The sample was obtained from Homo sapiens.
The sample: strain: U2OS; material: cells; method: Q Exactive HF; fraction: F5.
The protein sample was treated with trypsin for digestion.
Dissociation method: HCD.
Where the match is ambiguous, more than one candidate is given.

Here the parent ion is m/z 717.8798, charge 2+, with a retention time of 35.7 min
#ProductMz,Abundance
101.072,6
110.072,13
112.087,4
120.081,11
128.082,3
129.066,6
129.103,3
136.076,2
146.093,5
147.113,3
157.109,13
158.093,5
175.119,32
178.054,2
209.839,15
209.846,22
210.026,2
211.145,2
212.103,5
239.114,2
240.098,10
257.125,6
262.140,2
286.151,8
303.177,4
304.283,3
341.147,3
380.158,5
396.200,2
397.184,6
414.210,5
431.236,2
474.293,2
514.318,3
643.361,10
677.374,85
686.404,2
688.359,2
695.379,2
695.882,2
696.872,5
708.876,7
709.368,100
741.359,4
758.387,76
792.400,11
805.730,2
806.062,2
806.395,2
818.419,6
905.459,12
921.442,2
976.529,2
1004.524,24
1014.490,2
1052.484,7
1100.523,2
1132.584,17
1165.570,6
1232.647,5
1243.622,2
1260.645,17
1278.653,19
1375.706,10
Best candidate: RLIMEDFVQQR [99%]
Modified residues: none
Share of listed intensity explained: 76%
Bonds covered: 10 of 10
From protein: Melanoma-associated antigen F1 (MAGEF1, Q9HAY2)
Position in protein: 212-222
Protein's organism: Homo sapiens
Precursor neutral mass: 1433.745 Da
Fragment assignments: 101.072: imm. Q; 112.087: imm. R-NH3; 120.081: imm. F; 157.109: y1-H2O; 158.093: y1-NH3; 175.119: y1; 257.125: internal-QQ; 286.151: y2-NH3; 303.177: y2; 414.210: y3-NH3; 431.236: y3; 514.318: b4; 643.361: b5; 677.374: y5; 708.876: precursor-H2O++; 709.368: precursor-NH3++; 741.359: b6-NH3; 758.387: b6; 792.400: y6; 905.459: b7; 921.442: y7; 976.529: a8; 1004.524: b8; 1052.484: y8; 1132.584: b9; 1165.570: y9; 1232.647: a10; 1243.622: b10-NH3; 1260.645: b10; 1278.653: y10